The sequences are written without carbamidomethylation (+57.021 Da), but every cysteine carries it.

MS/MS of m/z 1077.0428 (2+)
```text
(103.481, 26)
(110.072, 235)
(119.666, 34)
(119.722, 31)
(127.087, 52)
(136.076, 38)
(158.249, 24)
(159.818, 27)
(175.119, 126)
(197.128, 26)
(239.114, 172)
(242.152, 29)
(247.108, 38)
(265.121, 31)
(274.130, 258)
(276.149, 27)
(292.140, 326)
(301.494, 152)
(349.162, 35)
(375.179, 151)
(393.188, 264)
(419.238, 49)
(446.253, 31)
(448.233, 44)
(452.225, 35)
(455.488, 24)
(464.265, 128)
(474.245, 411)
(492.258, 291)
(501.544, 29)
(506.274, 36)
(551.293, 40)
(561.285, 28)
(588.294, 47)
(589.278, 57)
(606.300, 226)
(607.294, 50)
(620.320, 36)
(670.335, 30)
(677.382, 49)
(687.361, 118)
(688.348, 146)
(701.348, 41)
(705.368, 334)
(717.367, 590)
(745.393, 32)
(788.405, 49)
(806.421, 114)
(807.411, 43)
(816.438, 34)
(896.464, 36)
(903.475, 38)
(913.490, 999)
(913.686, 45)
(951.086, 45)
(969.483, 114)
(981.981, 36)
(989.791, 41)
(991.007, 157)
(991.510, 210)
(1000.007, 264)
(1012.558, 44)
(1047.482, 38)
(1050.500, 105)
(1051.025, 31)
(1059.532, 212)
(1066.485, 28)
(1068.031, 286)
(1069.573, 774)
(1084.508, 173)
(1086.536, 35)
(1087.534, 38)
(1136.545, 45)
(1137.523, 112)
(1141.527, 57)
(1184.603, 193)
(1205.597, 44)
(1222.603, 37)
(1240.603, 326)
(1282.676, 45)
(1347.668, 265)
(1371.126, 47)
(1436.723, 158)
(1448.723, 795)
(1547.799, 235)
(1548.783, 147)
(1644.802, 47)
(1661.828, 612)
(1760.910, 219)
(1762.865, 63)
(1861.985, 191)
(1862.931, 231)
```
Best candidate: GPHTVNVTYDGVPVPNSPFR (99%)
Modified residues: none
Precursor mass error: +0.4 ppm
Explained intensity: 81%
Bond coverage: 17 of 19
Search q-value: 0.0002
Precursor neutral mass: 2152.071 Da
Ion assignments: 175.119 is y1 +R | 419.238 is y3 +PF | 506.274 is y4 +S | 620.320 is y5 +N | 717.367 is y6 +P | 816.438 is y7 +V | 913.490 is y8 +P | 1012.558 is y9 +V | 1069.573 is y10 +G | 1184.603 is y11 +D | 1347.668 is y12 +Y | 1448.723 is y13 +T | 1547.799 is y14 +V | 1661.828 is y15 +N | 1760.910 is y16 +V | 1000.007 is y18(2+) +HT | 292.140 is b3 +GPH | 393.188 is b4 +T | 492.258 is b5 +V | 606.300 is b6 +N | 705.368 is b7 +V | 806.421 is b8 +T | 969.483 is b9 +Y | 1084.508 is b10 +D | 1141.527 is b11 +G | 1240.603 is b12 +V | 1436.723 is b14 +PV | 896.464 is y8-NH3 | 1644.802 is y15-NH3 | 991.007 is y18-H2O(2+) | 274.130 is b3-H2O | 375.179 is b4-H2O | 474.245 is b5-H2O | 588.294 is b6-H2O | 589.278 is b6-NH3 | 687.361 is b7-H2O | 688.348 is b7-NH3 | 788.405 is b8-H2O | 1066.485 is b10-H2O | 1222.603 is b12-H2O | 127.087 is a2 | 464.265 is a5 | 1068.031 is parent-H2O(2+) | 197.128 is internal VP | 239.114 is internal HT | 452.225 is internal HTVN | 110.072 is Imm-H | 136.076 is Imm-Y | 991.510 is y18-H2O(2+) M+1

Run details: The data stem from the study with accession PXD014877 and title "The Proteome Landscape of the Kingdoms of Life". Experimental condition: organism: Gallus gallus; fraction: high-pH fraction 7. The digesting enzyme was trypsin. Setup: Q Exactive, HCD.